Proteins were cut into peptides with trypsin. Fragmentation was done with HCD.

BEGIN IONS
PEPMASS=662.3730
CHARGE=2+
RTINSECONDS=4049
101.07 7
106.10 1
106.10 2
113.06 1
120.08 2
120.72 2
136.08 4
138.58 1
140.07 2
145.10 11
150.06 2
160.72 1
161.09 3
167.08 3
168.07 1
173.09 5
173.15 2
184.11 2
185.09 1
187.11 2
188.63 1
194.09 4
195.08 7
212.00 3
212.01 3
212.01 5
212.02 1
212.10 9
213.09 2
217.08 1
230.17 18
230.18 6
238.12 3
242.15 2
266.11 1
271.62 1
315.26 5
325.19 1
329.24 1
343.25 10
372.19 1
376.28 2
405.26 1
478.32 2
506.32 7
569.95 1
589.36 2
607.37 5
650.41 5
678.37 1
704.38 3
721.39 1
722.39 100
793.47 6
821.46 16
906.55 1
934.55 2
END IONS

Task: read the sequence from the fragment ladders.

In neutral form, the 2+ precursor at m/z 662.3730 has a mass of 1322.731 Da.

b series (read from the N-terminus; start 1.007, a proton):
b1 343.25: +342.24 = L/I with the terminal +229.16
b2 506.32: +163.07 = Y
b3 607.37: +101.05 = T
b4 722.39: +115.02 = D
b5 821.46: +99.07 = V
b6 934.55: +113.09 = L/I
From the final b ion to the whole peptide (MH+ minus water): 371.18 = a gap, not read here

These singly charged ions give only part of the sequence: [+229.1629]-LYTDVL(371.18 Da). Read L as L or I.

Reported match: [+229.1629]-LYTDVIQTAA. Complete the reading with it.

371.18 Da is QTAA, whose residues add up to 371.180.
The peptide's calculated mass is 1322.728 Da.

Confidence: 0.99
Peak annotations: 101.07 = Imm-Q | 136.08 = Imm-Y | 145.10 = internal-TA-28 | 161.09 = y2 | 173.09 = internal-TA | 217.08 = internal-TD | 230.17 = intact tag | 242.15 = internal-IQ | 315.26 = a1 | 343.25 = b1 | 372.19 = y4-18 | 478.32 = a2 | 506.32 = b2 | 589.36 = b3-18 | 607.37 = b3 | 704.38 = b4-18 | 722.39 = b4 | 793.47 = a5 | 821.46 = b5 | 906.55 = a6 | 934.55 = b6